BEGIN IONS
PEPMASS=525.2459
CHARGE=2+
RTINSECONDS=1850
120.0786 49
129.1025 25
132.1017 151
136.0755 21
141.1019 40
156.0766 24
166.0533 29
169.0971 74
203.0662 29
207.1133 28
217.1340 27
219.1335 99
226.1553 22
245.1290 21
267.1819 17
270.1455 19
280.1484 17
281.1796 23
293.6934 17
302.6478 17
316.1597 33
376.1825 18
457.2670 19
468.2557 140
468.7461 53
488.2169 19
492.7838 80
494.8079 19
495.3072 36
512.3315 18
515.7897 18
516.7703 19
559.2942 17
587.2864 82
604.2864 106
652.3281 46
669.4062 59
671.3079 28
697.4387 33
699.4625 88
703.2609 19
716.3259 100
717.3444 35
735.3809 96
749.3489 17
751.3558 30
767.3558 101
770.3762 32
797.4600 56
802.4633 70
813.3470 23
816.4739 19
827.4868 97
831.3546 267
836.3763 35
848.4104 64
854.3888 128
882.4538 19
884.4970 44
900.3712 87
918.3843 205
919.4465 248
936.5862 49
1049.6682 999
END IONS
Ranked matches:
  KPM(+15.99)DVEDSL [almost certain, 99%]
Chemical formula: C43H72N10O18S
Explained intensity: 30%
Protein: Phosphatidylinositol 3-kinase catalytic subunit type 3 (PIK3C3, Q8NEB9)
Protein positions: 356-364
Measured neutral mass: 1048.477 Da
Labelled peaks: y_1 = 132.1017, y_2 = 219.1335, b_2 = 226.1553, b_4 = 488.2169, a_5 = 559.2942, b_5 = 587.2864, b_6-CH4SO = 652.3281, internal PM(+15.99)DVED = 703.2609, b_6 = 716.3259, b_7-CH4SO = 767.3558, b_7-H2O = 813.3470, b_7 = 831.3546, b_8-CH4SO = 854.3888, b_8-H2O = 900.3712, b_8 = 918.3843

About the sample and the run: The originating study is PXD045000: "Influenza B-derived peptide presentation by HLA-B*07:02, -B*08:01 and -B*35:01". The biological material was derived from Homo sapiens. The sample: strain: C1R.B*07:02; material: B-lymphoblastoid cells; genotype: transfected with HLA-B*07:02; treatment: uninfected; extract: HLA class I peptides immunopurified with W6/32 antibody; fraction: pool 4. The peptides went into the measurement without being digested by a protease. Instrument = Q Exactive.